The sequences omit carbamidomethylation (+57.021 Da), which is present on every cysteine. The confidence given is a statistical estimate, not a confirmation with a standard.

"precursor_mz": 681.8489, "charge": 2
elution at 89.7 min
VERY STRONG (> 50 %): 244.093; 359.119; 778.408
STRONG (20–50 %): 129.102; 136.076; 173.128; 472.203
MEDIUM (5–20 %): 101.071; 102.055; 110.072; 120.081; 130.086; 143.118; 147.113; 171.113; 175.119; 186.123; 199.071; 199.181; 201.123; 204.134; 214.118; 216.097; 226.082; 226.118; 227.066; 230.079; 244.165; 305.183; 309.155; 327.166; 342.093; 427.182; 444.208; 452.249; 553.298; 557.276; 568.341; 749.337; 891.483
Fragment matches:
102.06	immonium E
120.08	immonium F
129.10	y1-H2O
130.09	y1-NH3
147.11	y1
186.12	y2-H2O
204.13	y2
216.10	a2
226.08	b2-H2O
226.12	internal PGA
227.07	b2-NH3
244.09	b2
305.18	y3
327.17	internal PGAT
342.09	b3-NH3
359.12	b3
444.21	a4
452.25	y4
472.20	b4
553.30	y5
778.41	y8
Proposed sequence: NEDLLPGATFTGK
Posterior probability: 0.50
Other possibilities: NEDLIPGATFTGK (0.50)
Precursor neutral mass: 1361.683 Da

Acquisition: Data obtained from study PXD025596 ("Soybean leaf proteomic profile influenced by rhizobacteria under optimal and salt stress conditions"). organism=Glycine max. Conditions of this sample: material: leaf; setting: growth chamber, vermiculite; time: 28 days after planting. Cleavage enzyme: trypsin. Spectra were acquired on Q Exactive HF.